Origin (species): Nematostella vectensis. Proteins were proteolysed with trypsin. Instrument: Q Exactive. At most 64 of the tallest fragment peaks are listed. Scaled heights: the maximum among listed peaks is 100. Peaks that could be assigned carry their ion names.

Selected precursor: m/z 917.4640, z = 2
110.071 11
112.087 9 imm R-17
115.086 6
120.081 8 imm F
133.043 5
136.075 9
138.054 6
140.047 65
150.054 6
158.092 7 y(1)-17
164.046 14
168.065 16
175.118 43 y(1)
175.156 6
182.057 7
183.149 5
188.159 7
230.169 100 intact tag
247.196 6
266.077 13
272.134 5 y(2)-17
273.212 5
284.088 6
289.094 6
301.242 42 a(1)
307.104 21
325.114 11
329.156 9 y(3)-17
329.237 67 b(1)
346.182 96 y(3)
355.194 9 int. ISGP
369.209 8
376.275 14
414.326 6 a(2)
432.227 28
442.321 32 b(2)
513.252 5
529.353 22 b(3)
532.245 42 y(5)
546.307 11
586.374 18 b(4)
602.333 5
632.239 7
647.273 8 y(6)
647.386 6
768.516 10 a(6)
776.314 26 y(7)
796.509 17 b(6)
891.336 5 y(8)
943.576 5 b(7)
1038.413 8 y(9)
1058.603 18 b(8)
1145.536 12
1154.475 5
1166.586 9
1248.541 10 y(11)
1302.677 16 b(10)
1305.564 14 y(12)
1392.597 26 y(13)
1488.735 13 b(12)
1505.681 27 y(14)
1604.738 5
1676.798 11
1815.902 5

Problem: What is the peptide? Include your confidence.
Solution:
1. [+229.1629]-VISGPIFDEDADGNR (confidence 99%)

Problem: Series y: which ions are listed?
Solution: y1, y3, y5, y6, y7, y8, y9, y11, y12, y13 and y14.

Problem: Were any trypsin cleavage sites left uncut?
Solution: Zero.